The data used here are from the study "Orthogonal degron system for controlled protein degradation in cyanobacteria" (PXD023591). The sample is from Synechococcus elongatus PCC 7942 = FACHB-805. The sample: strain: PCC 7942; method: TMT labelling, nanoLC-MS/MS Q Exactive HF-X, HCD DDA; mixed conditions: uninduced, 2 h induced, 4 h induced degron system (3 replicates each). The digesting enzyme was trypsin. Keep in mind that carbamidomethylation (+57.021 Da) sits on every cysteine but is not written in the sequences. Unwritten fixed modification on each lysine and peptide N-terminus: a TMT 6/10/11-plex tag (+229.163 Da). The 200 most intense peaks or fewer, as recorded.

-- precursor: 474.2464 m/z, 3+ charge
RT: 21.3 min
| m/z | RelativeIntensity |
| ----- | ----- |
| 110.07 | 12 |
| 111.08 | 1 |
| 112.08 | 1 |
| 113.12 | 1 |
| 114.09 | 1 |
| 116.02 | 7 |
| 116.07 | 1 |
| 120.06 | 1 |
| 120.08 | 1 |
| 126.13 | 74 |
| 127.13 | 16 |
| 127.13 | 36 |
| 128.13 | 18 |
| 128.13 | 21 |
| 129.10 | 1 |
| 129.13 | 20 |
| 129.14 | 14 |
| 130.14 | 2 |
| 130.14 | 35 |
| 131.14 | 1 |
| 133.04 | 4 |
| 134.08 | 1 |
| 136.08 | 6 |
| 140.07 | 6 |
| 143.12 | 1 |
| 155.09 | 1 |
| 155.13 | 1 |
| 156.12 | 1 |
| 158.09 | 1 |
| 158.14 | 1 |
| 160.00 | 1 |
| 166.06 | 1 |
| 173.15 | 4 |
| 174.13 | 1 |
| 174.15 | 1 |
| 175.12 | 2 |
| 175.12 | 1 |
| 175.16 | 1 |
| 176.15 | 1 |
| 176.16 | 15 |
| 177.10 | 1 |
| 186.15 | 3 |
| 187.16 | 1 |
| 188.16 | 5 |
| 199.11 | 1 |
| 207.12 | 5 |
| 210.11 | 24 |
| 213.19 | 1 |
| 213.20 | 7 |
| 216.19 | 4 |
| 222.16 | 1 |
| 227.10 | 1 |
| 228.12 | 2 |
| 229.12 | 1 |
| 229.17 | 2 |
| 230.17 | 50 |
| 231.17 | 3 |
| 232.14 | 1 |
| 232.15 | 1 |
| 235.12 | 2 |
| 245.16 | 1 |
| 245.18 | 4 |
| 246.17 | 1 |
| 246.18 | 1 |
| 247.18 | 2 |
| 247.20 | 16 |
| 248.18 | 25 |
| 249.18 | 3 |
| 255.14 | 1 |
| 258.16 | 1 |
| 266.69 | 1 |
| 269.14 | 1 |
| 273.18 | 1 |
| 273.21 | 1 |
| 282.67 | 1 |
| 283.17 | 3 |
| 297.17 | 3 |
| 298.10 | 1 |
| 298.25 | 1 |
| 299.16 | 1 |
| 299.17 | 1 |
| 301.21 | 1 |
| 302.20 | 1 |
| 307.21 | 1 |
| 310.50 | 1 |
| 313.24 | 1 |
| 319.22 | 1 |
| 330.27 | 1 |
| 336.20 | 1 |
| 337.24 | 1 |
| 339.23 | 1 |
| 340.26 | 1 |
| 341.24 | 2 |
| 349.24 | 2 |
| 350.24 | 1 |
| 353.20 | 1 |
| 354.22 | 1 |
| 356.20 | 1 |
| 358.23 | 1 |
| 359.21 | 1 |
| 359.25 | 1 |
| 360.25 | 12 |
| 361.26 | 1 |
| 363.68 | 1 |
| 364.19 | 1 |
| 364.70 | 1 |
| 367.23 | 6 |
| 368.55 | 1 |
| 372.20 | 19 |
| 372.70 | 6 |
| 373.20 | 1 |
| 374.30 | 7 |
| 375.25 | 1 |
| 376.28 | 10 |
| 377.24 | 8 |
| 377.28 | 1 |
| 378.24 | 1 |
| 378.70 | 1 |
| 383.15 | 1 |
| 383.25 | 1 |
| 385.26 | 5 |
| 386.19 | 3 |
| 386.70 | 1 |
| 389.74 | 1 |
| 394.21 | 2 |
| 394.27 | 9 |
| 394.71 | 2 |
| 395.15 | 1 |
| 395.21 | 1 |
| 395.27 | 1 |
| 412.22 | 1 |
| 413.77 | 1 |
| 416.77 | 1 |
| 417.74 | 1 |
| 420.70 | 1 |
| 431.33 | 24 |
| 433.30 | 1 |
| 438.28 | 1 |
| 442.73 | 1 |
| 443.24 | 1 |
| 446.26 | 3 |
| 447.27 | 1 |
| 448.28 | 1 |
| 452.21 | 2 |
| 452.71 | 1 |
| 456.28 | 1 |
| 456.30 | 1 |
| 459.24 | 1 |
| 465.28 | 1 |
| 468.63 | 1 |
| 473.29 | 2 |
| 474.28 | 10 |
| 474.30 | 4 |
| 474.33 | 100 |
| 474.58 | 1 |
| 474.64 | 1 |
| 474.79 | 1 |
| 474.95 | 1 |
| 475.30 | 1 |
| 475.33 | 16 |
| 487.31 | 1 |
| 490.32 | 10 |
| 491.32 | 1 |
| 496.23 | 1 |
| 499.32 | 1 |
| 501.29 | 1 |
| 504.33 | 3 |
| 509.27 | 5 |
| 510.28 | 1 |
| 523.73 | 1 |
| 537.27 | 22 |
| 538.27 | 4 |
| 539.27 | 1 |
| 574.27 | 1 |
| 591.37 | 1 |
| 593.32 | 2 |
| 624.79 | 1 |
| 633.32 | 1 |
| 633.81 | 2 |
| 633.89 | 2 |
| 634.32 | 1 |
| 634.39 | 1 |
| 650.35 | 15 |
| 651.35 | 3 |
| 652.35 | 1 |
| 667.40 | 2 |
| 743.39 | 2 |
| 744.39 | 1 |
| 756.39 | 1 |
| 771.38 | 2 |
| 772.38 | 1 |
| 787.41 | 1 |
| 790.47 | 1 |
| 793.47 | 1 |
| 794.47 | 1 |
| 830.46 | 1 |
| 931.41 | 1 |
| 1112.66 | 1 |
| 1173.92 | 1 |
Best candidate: FCPHCNK (prob. 99%)
Calculated mass: 1419.7157 Da
Precursor error: +1.2 ppm
Species: Synechococcus elongatus
Order not fixed by the main ion series: none
Annotation: H immonium at 110.07, H immonium isotope at 111.08, F immonium at 120.08, reporter at 126.13, reporter at 127.13, reporter at 127.13, reporter at 128.13, reporter at 128.13, reporter at 129.13, reporter at 129.14, reporter at 130.14, reporter at 130.14, reporter at 131.14, C(cam) immonium at 133.04, tag ion at 230.17, tag ion isotope at 231.17, a1 at 349.24, y1-17 at 359.25, y1 at 376.28, b1 at 377.24, y1 isotope at 377.28, b1 isotope at 378.24, b4^2 at 386.19, b4^2 isotope at 386.70, y4^2 at 394.21, y4^2 isotope at 394.71, int CPH at 395.15, y4^2 2nd isotope at 395.21, y5^2 at 442.73, y5^2 isotope at 443.24, y2 at 490.32, y2 isotope at 491.32, a2 at 509.27, a2 isotope at 510.28, b2 at 537.27, b2 isotope at 538.27, b2 2nd isotope at 539.27, y3-17 at 633.32, b3 at 634.32, y3 at 650.35, y3 isotope at 651.35, y3 2nd isotope at 652.35, a4 at 743.39, a4 isotope at 744.39, b4 at 771.38, b4 isotope at 772.38, y4 at 787.41, b5 at 931.41
Looks chimeric with: HPEYYQK (3+, m/z 474.93): y2 at 504.33, b3 at 593.32, y3 at 667.40, b4 at 756.39, y4 at 830.46